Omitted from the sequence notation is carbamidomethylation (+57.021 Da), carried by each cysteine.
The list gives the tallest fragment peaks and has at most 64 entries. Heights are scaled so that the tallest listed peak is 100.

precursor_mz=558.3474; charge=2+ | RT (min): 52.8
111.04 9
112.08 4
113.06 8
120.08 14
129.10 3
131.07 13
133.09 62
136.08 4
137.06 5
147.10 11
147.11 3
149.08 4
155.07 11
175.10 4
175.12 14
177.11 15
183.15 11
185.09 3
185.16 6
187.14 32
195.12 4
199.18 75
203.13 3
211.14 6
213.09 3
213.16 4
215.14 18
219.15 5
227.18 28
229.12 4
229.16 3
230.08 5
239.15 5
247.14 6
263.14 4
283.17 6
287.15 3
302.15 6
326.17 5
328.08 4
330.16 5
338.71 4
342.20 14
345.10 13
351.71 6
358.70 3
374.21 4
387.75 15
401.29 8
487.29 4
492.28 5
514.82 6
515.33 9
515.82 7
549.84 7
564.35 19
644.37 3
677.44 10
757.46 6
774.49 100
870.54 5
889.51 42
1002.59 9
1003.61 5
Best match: ILDPLYLIR (0.99)
Modified residues: none
Molecular formula: C54H90N12O13
Intensity explained: 51%
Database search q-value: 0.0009
Termini: one end was not made by the enzyme
Fragment annotation: 175.12 [y1] | 401.29 [y3] | 564.35 [y4] | 677.44 [y5] | 774.49 [y6] | 387.75 [y6(2+)] | 889.51 [y7] | 1002.59 [y8] | 227.18 [b2] | 342.20 [b3] | 757.46 [y6-NH3] | 199.18 [a2] | 183.15 [internal-PL-CO] | 185.09 [internal-DP-CO] | 211.14 [internal-PL] | 213.09 [internal-DP] | 229.12 [internal-LD] | 326.17 [internal-LDP] | 374.21 [internal-PLY] | 487.29 [internal-PLYL] | 136.08 [imm. Y]

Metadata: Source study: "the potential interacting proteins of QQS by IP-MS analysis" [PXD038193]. The sample originates from Arabidopsis thaliana. The sample: material: anthers; time: flower stage 12-15; genotype: QQS overexpression (35S:QQS-GFP); extract: anti-GFP immunoprecipitation. Cleaved with trypsin. Instrument and fragmentation method: LTQ, HCD.